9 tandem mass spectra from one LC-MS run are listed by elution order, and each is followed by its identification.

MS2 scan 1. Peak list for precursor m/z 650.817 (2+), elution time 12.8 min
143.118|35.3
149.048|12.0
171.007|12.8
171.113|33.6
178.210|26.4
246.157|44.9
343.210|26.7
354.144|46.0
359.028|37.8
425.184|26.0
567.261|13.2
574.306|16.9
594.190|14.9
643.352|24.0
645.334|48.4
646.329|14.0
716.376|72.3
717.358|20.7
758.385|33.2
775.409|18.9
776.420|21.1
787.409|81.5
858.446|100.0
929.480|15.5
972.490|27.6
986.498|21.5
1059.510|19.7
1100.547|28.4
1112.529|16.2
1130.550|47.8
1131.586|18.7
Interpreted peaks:
ion	m/z
y2	246.157
b5-H2O	354.144
b6-H2O	425.184
y7	645.334
y8	716.376
y9	787.409
y10	858.446
y11	929.480
y12	986.498
y14	1100.547
Peptide: EAGGGAAAAAAAADAR (high)
Calculated mass: 1299.6167 Da
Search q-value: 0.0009
Protein match: Uncharacterized protein (I4F81_009234, A0ACC3C8V2)
Location: 403-418

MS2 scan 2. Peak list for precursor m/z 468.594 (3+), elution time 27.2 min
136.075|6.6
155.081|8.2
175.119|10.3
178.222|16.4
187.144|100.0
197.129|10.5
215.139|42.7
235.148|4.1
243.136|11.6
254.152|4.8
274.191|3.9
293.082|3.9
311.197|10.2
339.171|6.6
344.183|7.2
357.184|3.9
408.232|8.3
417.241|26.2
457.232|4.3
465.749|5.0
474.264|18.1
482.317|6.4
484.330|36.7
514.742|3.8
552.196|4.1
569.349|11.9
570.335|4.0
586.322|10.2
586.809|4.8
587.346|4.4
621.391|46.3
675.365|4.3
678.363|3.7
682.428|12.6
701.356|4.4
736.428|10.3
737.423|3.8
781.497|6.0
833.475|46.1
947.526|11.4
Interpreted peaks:
ion	m/z
y1	175.119
a2	187.144
b2-H2O	197.129
b2	215.139
int(LE)	243.136
y2	274.191
y5++	311.197
int(EIN-H2O)	339.171
b3	344.183
int(EIN)	357.184
y7-H2O++	408.232
y7++	417.241
y8-NH3++	465.749
y8++	474.264
y4	484.330
y10-H2O++	586.322
y10-NH3++	586.809
y5	621.391
y6	736.428
y7	833.475
y8	947.526
Peptide: TLEINPDHPIVR (high)
Calculated mass: 1402.7569 Da
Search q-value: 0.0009
Protein match: Uncharacterized protein (I4F81_006312, A0ACC3C1M2)
Location: 696-707

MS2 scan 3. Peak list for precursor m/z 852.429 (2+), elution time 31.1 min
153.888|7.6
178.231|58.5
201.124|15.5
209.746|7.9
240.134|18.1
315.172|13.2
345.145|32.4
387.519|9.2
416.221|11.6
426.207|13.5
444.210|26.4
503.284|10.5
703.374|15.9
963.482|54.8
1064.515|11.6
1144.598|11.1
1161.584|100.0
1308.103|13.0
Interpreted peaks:
ion	m/z
b2	201.124
b3-H2O	240.134
b5	444.210
y4	503.284
y8	963.482
y10	1161.584
Peptide: VTGADVPTPYAENLEK (fairly high)
Calculated mass: 1702.8414 Da
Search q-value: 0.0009
Protein match: Uncharacterized protein (I4F81_003483, A0ACC3BSL0)
Location: 342-357

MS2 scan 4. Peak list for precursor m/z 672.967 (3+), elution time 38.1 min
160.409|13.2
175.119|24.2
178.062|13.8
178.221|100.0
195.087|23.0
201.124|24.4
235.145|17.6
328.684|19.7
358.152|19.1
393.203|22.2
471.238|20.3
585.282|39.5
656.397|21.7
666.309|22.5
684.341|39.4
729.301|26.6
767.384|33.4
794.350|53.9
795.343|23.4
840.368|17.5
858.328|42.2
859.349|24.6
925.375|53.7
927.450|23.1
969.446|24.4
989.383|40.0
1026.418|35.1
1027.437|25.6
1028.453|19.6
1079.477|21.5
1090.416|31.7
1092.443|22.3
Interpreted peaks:
ion	m/z
y1	175.119
b2	195.087
b3	358.152
b7++	393.203
b4	471.238
b5	585.282
b6	684.341
y5	729.301
b7-H2O	767.384
y6	858.328
y7-CH4SO	925.375
y7	989.383
y8-CH4SO	1026.418
y8	1090.416
Peptide: GHYLNVTAATMEDM[Oxidation]YER (high)
Calculated mass: 2015.8717 Da
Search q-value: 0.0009

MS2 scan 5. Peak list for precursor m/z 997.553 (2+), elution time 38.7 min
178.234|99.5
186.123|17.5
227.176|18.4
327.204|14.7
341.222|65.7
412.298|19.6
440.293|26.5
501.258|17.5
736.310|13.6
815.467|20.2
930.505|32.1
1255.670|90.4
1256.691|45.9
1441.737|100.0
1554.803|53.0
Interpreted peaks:
ion	m/z
b2	227.176
int(INV)	327.204
b3	341.222
b4	440.293
y8	815.467
y9	930.505
y12	1255.670
y14	1441.737
y15	1554.803
Peptide: IINVIGEPIDDRGPIGSTK (fairly high)
Calculated mass: 1993.0844 Da
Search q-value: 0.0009
Protein match: Uncharacterized protein (I4F81_006437, A0ACC3C0N1)
Location: 177-195

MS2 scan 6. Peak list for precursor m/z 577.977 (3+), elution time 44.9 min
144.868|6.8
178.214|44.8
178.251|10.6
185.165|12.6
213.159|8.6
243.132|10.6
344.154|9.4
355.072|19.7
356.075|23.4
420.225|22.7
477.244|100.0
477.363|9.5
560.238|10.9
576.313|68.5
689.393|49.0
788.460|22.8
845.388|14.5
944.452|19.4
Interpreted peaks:
ion	m/z
int(VL-CO)	185.165
int(VL)	213.159
b2	243.132
y4	420.225
y5	477.244
y6	576.313
y7	689.393
y8	788.460
b8	845.388
b9	944.452
Peptide: LEASSIDEVVLVGGSTR (fairly high)
Calculated mass: 1730.9050 Da
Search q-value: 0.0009

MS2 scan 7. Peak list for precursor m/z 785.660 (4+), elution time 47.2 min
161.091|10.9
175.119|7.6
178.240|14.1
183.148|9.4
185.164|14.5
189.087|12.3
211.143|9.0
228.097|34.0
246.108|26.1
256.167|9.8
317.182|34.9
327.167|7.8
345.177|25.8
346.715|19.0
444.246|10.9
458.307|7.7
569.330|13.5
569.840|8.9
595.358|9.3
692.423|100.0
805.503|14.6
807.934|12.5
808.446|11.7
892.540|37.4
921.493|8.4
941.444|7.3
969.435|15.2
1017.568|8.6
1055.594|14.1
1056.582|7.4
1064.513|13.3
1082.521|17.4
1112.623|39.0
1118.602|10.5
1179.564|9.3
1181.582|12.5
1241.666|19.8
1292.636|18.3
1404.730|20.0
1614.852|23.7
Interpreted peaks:
ion	m/z
a2	161.091
y1	175.119
int(PI-CO)	183.148
b2	189.087
int(PI)	211.143
b3-H2O	228.097
b3	246.108
int(GVV)	256.167
a4	317.182
b4-H2O	327.167
b4	345.177
y6++	346.715
b5	444.246
y4	458.307
y5	595.358
y6	692.423
y7	805.503
y14++	807.934
y8	892.540
y9	1055.594
y10	1112.623
y11	1241.666
y12	1404.730
y14	1614.852
Peptide: TSGVVIDSGDGVTHTVPIYEGYSLPHAVLR (high)
Calculated mass: 3138.5986 Da
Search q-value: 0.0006

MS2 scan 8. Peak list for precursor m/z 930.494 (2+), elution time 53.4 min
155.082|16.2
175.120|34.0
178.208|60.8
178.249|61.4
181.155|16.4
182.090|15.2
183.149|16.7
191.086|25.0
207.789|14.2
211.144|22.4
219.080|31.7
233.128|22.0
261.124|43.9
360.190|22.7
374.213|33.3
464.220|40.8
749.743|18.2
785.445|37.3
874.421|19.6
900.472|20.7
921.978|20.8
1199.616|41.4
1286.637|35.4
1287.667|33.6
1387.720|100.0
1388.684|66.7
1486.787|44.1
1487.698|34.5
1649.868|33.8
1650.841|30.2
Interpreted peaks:
ion	m/z
y1	175.120
a2	183.149
b2	211.144
int(PY-CO)	233.128
int(PY)	261.124
int(PYV)	360.190
b3	374.213
y7	785.445
y8	900.472
precursor-NH3++	921.978
y11	1199.616
y12	1286.637
y13	1387.720
y14	1486.787
y15	1649.868
Peptide: IPYVTSGELDELTPLGR (high)
Calculated mass: 1858.9676 Da
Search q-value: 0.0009
Protein match: Uncharacterized protein (I4F81_001696, A0ACC3BND2)
Location: 218-234

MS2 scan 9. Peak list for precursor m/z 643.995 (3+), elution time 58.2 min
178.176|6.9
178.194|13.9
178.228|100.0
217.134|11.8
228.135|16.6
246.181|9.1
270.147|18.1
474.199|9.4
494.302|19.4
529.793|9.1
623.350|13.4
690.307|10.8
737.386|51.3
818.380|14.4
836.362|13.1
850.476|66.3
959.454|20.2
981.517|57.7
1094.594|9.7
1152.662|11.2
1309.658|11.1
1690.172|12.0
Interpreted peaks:
ion	m/z
int(LN)	228.135
y2	246.181
b3-H2O	270.147
y4	494.302
y5	623.350
b7-H2O	690.307
y6	737.386
b9-H2O	818.380
y7	850.476
y8	981.517
y9	1094.594
y12	1309.658
Peptide: SSIFDASAGIMLNETFVK (fairly high)
Calculated mass: 1928.9554 Da
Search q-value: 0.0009
Protein match: Uncharacterized protein (I4F81_010536, A0ACC3CDJ6)
Location: 291-308

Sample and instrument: Taxonomy: Pyropia haitanensis. Conditions of this sample: material: thalli; treatment: hydrated (control). The protease used was trypsin. Instrument = Orbitrap Fusion Lumos; fragmentation = HCD.